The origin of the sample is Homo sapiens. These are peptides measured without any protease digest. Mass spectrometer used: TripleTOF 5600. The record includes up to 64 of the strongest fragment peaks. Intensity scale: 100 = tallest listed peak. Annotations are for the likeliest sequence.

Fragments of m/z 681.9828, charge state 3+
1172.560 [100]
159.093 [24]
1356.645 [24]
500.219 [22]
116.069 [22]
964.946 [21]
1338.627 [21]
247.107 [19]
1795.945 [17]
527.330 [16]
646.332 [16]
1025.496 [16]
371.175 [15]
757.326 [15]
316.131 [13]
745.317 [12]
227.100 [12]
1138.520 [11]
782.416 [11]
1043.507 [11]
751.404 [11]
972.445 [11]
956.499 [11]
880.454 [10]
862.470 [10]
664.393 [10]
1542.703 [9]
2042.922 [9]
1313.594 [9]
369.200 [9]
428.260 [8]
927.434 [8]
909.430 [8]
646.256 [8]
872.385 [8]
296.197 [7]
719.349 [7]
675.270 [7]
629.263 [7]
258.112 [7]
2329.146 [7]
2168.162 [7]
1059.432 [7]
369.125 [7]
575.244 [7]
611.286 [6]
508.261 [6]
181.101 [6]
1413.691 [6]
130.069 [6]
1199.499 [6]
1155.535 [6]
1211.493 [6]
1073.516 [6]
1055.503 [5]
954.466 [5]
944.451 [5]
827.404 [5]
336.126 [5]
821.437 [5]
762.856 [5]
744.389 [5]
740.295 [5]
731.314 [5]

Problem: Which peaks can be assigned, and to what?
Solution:
m/z 116.069: y1
m/z 872.385: y7
m/z 428.260: b4
m/z 527.330: b5
m/z 664.393: b6
m/z 751.404: b7
m/z 880.454: b8
m/z 1043.507: b9
m/z 1172.560: b10
m/z 1356.645: b12
m/z 1542.703: b13
m/z 964.946: b16++
m/z 227.100: y2-NH3
m/z 757.326: y6-H2O
m/z 296.197: b3-H2O
m/z 862.470: b8-H2O
m/z 1025.496: b9-H2O
m/z 1155.535: b10-NH3
m/z 1338.627: b12-H2O
m/z 762.856: b13-H2O++
m/z 827.404: b14-H2O++
m/z 258.112: internal EQ
m/z 316.131: internal WE
m/z 371.175: internal PSW
m/z 500.219: internal EPSW
m/z 629.263: internal PSWEE
m/z 159.093: imm(W)

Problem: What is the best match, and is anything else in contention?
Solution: VTLNVHSEYEPSWEEQP
Certainty: very strong
Not ruled out: none found

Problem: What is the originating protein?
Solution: Immunoglobulin mu Fc receptor (FCMR, O60667), residues 118 to 134.

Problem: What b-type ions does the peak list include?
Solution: b4, b5, b6, b7, b8, b9, b10, b12, b13 and b16.